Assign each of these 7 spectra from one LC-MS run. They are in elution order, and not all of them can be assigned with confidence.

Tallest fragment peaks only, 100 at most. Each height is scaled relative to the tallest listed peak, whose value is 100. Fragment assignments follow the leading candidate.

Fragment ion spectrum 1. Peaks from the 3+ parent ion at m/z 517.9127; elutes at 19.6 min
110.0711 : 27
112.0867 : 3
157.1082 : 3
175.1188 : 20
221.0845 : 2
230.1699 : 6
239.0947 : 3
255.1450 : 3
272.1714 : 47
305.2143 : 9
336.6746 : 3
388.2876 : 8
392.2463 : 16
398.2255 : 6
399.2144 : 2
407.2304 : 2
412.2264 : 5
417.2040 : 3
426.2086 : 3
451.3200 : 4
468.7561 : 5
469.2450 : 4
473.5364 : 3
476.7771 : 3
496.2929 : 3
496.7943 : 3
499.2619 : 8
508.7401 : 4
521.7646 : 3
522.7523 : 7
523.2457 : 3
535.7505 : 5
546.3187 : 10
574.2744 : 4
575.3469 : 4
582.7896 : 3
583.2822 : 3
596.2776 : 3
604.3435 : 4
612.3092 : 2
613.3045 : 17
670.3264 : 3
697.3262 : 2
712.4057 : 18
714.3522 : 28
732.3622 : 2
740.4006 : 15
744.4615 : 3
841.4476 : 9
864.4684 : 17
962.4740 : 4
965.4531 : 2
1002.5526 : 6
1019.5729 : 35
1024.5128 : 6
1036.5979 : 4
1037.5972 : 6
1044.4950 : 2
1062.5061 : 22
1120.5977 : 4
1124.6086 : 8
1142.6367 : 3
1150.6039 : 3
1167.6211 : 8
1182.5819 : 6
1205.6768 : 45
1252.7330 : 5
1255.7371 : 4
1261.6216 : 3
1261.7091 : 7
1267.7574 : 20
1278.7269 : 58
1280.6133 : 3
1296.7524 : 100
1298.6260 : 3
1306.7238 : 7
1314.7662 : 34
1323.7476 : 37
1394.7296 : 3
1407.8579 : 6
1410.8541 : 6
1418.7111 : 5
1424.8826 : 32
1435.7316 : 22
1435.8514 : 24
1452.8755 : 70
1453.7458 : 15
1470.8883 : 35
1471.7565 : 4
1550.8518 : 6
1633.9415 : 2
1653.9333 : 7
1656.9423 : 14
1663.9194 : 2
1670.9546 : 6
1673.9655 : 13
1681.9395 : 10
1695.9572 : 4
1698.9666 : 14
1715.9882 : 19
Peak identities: 110.0711 imm. H, 112.0867 imm. R-NH3, 157.1082 y(1)-H2O, 175.1188 y(1), 255.1450 y(2)-NH3, 272.1714 y(2), 305.2143 cleaved tag, 392.2463 b(1), 412.2264 y(4)-H3PO4, 426.2086 y(8)-H3PO4++, 469.2450 b(7)-H2O++, 499.2619 y(5)-H3PO4, 521.7646 b(8)++, 546.3187 b(3), 613.3045 y(6)-H3PO4, 712.4057 a(5), 714.3522 y(7)-H3PO4, 740.4006 b(5), 841.4476 b(6), 965.4531 y(10)-H3PO4, 1024.5128 b(8)-H2O, 1062.5061 y(11)-H3PO4, 1182.5819 b(10)-H3PO4
Top hit: (+304.21)-SPGGHTNSAS(+79.97)PR (99%)
PTMs: a TMTpro tag on the N-terminus and phosphorylation on S10
Explained intensity: 25%
Bonds covered: 7 of 11

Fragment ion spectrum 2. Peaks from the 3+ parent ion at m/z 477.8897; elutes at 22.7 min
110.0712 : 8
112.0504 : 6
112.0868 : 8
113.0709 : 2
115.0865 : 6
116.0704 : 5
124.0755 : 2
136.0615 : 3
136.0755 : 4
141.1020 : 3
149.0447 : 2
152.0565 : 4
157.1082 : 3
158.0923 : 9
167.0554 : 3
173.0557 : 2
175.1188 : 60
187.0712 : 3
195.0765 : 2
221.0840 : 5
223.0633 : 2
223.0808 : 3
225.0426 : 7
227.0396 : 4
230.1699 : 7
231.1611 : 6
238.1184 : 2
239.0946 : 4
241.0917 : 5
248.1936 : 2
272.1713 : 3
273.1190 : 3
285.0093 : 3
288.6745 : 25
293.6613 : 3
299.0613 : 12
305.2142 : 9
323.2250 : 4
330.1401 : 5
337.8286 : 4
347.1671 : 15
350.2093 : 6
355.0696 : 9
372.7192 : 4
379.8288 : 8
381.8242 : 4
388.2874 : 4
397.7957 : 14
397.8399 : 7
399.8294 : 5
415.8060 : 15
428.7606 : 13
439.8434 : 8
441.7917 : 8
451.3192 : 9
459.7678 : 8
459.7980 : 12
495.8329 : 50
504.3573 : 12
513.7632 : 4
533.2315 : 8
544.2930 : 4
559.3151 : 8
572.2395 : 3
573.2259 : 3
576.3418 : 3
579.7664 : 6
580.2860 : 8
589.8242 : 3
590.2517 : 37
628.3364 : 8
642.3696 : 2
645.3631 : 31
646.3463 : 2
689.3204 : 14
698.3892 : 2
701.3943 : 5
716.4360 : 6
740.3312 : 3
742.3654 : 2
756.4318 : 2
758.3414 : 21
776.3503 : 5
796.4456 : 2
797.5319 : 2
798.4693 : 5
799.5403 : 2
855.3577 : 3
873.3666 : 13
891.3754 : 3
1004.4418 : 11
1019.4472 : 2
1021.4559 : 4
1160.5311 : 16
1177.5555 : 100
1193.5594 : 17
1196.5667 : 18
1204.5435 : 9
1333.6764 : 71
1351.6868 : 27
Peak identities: 112.0868 imm. R-NH3, 157.1082 y(1)-H2O, 158.0923 y(1)-NH3, 175.1188 y(1), 231.1611 b(1)++, 273.1190 y(2)-NH3, 288.6745 b(2)++, 305.2142 cleaved tag, 330.1401 y(3)-NH3, 347.1671 y(3), 372.7192 b(4)-H3PO4++, 533.2315 y(5), 559.3151 b(2)-NH3, 572.2395 y(6)-H2O, 573.2259 y(6)-NH3, 576.3418 b(2), 580.2860 b(9)-H3PO4++, 590.2517 y(6), 645.3631 b(3)-H3PO4, 689.3204 y(7), 758.3414 y(8)-H3PO4, 873.3666 y(9)-H3PO4
Top hit: (+304.21)-RDS(+79.97)VGGEGDR (99%)
PTMs: a TMTpro tag on the N-terminus and phosphorylation on S3
Explained intensity: 31%
Bonds covered: 7 of 9

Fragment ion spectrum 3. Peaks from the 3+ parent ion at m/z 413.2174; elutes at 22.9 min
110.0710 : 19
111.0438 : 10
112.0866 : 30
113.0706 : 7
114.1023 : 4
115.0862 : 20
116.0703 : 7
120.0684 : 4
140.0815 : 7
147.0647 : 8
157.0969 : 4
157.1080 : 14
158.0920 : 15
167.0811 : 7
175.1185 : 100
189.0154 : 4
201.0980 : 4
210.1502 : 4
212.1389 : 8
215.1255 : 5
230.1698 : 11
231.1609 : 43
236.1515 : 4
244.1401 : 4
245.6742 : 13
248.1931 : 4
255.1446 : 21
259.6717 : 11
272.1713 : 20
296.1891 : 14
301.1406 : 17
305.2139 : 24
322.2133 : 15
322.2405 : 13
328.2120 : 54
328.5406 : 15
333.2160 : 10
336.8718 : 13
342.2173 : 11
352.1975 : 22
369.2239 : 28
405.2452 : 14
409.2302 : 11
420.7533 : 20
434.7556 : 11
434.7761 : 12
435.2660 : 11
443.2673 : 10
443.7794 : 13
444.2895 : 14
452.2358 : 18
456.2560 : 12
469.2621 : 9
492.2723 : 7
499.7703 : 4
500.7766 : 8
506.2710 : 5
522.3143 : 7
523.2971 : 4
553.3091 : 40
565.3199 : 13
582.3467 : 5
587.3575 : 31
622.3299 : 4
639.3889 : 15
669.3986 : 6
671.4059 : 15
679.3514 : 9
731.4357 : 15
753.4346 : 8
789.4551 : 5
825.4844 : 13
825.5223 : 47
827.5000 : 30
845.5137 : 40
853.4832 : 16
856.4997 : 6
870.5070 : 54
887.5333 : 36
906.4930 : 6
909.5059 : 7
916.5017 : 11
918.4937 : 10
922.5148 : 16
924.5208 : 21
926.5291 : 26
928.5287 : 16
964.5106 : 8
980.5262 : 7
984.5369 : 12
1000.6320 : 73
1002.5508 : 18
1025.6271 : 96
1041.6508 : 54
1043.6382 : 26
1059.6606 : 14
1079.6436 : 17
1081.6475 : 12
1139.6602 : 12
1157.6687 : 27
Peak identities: 112.0866 imm. R-NH3, 157.1080 y(1)-H2O, 158.0920 y(1)-NH3, 175.1185 y(1), 231.1609 b(1)++, 255.1446 y(2)-NH3, 259.6717 b(2)++, 272.1713 y(2), 305.2139 cleaved tag, 352.1975 y(3)-NH3, 369.2239 y(3), 434.7556 b(6)-H3PO4++, 456.2560 y(4), 553.3091 y(5), 587.3575 b(3)-H3PO4, 622.3299 y(6)-H3PO4, 679.3514 y(7)-H3PO4
Top hit: (+304.21)-RGS(+79.97)PSPPR (99%)
PTMs: a TMTpro tag on the N-terminus and phosphorylation on S3
Explained intensity: 25%
Bonds covered: 7 of 7

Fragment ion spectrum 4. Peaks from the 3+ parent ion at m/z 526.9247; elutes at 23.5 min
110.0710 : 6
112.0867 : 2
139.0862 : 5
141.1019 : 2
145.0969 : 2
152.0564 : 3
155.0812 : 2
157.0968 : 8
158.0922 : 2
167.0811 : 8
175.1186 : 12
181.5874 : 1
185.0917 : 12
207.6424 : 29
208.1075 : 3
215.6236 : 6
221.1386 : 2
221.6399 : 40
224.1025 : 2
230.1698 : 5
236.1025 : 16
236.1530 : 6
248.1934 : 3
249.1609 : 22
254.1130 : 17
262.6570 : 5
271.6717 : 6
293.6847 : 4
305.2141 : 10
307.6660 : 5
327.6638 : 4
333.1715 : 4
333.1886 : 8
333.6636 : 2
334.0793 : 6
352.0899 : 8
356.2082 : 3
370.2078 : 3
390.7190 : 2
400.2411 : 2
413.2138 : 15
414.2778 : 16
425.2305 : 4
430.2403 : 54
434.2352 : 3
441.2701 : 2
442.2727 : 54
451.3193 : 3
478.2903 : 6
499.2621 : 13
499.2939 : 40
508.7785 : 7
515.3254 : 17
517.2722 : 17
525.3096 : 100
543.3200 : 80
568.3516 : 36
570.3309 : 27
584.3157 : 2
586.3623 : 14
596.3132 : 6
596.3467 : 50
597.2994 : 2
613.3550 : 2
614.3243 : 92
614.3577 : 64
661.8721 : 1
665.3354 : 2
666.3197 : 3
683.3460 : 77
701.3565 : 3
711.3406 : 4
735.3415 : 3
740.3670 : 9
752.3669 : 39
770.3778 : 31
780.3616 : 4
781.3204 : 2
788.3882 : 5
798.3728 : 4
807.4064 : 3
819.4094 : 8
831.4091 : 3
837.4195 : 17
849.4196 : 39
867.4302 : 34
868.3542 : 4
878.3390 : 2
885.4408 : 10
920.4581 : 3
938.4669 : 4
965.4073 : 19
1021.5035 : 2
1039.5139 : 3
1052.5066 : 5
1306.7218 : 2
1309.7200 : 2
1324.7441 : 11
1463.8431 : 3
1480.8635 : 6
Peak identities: 110.0710 imm. H, 112.0867 imm. R-NH3, 155.0812 internal PG, 157.0968 internal PS-CO, 158.0922 y(1)-NH3, 167.0811 internal PS-H2O, 175.1186 y(1), 185.0917 internal PS, 215.6236 y(4)++, 221.6399 b(1)++, 305.2141 cleaved tag, 307.6660 y(6)++, 333.1886 y(3), 334.0793 internal PSS(+79.97)-H2O, 352.0899 internal PSS(+79.97), 356.2082 b(4)++, 390.7190 b(5)-H2O++, 413.2138 y(4)-NH3, 414.2778 a(1), 430.2403 y(4), 434.2352 b(6)-H3PO4++, 442.2727 b(1), 499.2621 y(5)-H2O, 515.3254 a(2), 517.2722 y(5), 525.3096 b(2)-H2O, 543.3200 b(2), 586.3623 a(3), 596.3132 y(6)-H2O, 596.3467 b(3)-H2O, 597.2994 y(6)-NH3, 614.3243 y(6), 614.3577 b(3), 683.3460 y(7)-H3PO4, 770.3778 y(8)-H3PO4, 781.3204 y(7), 867.4302 y(9)-H3PO4, 868.3542 y(8), 938.4669 y(10)-H3PO4, 965.4073 y(9), 1039.5139 y(11)-H3PO4
Top hit: (+304.21)-HTAPSS(+79.97)PSPGTR (80%); alternatively (+304.21)-HTAPS(+79.97)SPSPGTR (15%)

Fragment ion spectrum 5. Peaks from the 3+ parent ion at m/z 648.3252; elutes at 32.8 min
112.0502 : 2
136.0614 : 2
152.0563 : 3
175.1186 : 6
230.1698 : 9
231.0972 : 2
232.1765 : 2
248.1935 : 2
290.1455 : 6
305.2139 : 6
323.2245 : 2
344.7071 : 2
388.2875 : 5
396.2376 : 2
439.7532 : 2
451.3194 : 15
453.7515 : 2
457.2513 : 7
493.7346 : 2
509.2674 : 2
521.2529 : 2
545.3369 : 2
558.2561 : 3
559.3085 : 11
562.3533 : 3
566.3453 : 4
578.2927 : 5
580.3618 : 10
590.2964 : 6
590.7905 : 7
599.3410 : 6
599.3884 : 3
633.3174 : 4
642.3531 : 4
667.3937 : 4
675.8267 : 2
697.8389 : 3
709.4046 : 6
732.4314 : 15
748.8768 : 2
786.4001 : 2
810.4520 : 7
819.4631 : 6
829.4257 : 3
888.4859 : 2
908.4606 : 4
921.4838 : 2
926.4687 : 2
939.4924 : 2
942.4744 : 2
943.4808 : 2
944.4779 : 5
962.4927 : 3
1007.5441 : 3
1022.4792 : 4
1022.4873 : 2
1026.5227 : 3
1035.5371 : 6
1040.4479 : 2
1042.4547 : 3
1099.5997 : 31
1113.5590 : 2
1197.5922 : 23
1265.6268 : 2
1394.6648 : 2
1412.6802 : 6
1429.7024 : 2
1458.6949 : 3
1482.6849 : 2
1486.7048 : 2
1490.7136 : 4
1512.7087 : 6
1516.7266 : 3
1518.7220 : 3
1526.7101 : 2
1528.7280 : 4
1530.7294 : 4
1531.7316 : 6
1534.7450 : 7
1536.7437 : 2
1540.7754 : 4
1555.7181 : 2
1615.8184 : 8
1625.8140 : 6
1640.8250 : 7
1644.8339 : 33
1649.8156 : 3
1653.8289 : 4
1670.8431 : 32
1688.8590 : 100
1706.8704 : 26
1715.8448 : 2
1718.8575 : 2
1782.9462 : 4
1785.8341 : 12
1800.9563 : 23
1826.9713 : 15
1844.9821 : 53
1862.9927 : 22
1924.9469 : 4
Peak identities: 305.2139 cleaved tag, 451.3194 y(1), 453.7515 b(6)-H3PO4++, 493.7346 b(6)-H2O++, 545.3369 b(2)-NH3, 558.2561 b(7)-H2O++, 562.3533 y(2)-H2O, 580.3618 y(2), 633.3174 b(9)-H3PO4++, 697.8389 b(10)-H3PO4++, 709.4046 y(3), 732.4314 b(4)-H3PO4, 810.4520 y(4), 819.4631 b(5)-H3PO4, 921.4838 y(5)-H2O, 939.4924 y(5), 1026.5227 y(6), 1035.5371 b(7)-H3PO4, 1113.5590 y(7), 1265.6268 b(9)-H3PO4, 1394.6648 b(10)-H3PO4
Top hit: (+304.21)-TRTS(+79.97)SSETEEK(+304.21) (55%); alternatively (+304.21)-TRT(+79.97)SSSETEEK(+304.21) (15%); alternatively (+304.21)-T(+79.97)RTSSSETEEK(+304.21) (10%); alternatively (+304.21)-TRTSS(+79.97)SETEEK(+304.21) (5%)

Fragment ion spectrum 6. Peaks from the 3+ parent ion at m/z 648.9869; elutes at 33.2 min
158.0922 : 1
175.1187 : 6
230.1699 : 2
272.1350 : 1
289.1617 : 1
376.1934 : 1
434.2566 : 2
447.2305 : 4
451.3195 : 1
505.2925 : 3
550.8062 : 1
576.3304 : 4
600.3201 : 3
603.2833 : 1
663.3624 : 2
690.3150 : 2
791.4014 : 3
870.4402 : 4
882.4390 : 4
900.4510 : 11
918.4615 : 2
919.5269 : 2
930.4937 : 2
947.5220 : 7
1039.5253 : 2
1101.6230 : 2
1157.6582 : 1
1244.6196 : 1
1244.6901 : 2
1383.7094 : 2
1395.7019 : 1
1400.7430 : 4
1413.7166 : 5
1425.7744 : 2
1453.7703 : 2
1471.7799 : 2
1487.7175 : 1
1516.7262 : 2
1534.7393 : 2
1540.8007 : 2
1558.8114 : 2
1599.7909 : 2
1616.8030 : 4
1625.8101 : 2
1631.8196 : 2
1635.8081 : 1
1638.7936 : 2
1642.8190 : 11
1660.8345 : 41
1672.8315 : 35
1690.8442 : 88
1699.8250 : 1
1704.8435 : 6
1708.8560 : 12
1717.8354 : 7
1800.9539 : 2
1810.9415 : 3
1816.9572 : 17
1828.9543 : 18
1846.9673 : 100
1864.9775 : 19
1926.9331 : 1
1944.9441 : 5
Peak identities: 158.0922 y(1)-NH3, 175.1187 y(1), 272.1350 y(2)-NH3, 289.1617 y(2), 376.1934 y(3), 434.2566 b(1), 447.2305 y(4), 505.2925 b(2), 576.3304 b(3), 603.2833 y(6)-H3PO4, 663.3624 b(4), 690.3150 y(7)-H3PO4, 900.4510 y(9)-H3PO4, 919.5269 a(6), 930.4937 b(6)-NH3, 947.5220 b(6), 1157.6582 b(8), 1244.6901 b(9), 1400.7430 b(11)-H3PO4, 1413.7166 y(14)-H3PO4, 1471.7799 b(12)-H3PO4, 1558.8114 b(13)-H3PO4, 1944.9441 p
Top hit: (+304.21)-EAASQRPLSSS(+79.97)ASNR (55%); alternatively (+304.21)-EAASQRPLSS(+79.97)SASNR (40%)

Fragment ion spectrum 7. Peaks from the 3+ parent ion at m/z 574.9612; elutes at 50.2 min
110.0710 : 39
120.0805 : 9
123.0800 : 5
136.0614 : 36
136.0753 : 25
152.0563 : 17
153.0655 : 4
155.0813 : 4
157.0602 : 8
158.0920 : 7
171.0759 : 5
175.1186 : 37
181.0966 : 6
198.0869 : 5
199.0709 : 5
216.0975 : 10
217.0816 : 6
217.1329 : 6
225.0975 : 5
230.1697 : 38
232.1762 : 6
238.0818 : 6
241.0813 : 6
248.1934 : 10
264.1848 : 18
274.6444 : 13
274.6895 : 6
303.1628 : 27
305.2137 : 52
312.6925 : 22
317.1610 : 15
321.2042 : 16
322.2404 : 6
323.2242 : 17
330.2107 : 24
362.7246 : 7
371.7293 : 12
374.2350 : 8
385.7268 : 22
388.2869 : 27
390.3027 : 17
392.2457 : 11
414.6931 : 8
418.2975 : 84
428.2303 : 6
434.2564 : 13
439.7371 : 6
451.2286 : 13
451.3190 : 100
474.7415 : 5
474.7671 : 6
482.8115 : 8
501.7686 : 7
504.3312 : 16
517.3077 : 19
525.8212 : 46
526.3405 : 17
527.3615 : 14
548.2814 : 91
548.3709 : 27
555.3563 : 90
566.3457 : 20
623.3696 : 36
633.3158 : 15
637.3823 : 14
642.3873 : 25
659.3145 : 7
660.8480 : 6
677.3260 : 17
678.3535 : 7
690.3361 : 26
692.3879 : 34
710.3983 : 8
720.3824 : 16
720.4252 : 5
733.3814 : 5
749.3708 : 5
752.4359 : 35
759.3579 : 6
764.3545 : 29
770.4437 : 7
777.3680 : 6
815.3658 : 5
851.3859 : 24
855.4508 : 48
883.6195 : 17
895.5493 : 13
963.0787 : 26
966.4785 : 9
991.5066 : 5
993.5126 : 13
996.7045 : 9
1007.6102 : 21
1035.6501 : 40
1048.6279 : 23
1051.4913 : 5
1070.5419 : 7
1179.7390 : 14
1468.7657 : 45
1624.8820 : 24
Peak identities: 110.0710 imm. H, 136.0753 imm. Y, 305.2137 cleaved tag, 312.6925 b(3)-H2O++, 385.7268 b(4)++, 390.3027 a(1), 418.2975 b(1), 428.2303 y(5)-H3PO4++, 451.3190 y(1), 501.7686 b(6)-H3PO4++, 527.3615 a(2), 555.3563 b(2), 566.3457 y(2), 623.3696 y(3), 642.3873 b(3), 692.3879 y(4)-H3PO4, 752.4359 b(4)-H2O, 770.4437 b(4), 855.4508 y(5)-H3PO4, 1070.5419 y(7)-H3PO4
Top hit: (+304.21)-LHSQYS(+79.97)GDK(+304.21) (99%)
PTMs: a TMTpro tag on the N-terminus, phosphorylation on S6 and a TMTpro tag on K9
Explained intensity: 37%
Bonds covered: 7 of 8

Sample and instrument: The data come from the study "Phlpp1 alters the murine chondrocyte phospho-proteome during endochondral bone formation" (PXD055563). The sample originates from Mus musculus. The sample: material: chondrocytes; extract: phosphopeptide enriched (Fe-NTA); fraction: 12. Protein cleavage by trypsin. Run on Orbitrap Fusion Lumos.